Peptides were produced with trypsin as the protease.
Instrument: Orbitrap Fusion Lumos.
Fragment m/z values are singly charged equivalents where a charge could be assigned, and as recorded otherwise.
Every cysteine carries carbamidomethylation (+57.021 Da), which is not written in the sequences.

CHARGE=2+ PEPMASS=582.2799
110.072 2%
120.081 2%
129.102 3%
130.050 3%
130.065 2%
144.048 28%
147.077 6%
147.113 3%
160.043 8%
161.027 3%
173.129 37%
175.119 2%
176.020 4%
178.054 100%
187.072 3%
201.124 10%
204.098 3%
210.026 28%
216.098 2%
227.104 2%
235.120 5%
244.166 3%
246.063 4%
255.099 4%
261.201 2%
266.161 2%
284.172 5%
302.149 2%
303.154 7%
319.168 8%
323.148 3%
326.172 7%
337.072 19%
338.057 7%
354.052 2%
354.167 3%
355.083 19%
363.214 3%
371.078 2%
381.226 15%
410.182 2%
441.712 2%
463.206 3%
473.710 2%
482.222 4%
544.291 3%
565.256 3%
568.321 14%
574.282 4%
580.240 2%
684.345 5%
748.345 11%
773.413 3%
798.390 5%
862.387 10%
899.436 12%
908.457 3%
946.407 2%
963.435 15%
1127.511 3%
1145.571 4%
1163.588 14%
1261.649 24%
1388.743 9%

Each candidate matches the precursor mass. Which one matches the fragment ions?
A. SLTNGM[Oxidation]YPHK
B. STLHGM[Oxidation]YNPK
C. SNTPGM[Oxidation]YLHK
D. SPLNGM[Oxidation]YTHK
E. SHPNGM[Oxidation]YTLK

SLTNGM[Oxidation]YPHK, candidate A.

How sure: 99%
Fragment annotation:
173.13  a2+
963.44  y8+
381.23  y3+
899.44  y8-CH4SO+
748.35  y6+
201.12  b2+
862.39  y7+
798.39  y7-CH4SO+
684.35  y6-CH4SO+
284.17  y2+
482.22  y8++
129.10  y1-H2O+
147.11  y1+
363.21  y3-H2O+
544.29  y4+
946.41  y8-NH3+
473.71  y8-NH3++
110.07  imm H
266.16  y2-H2O+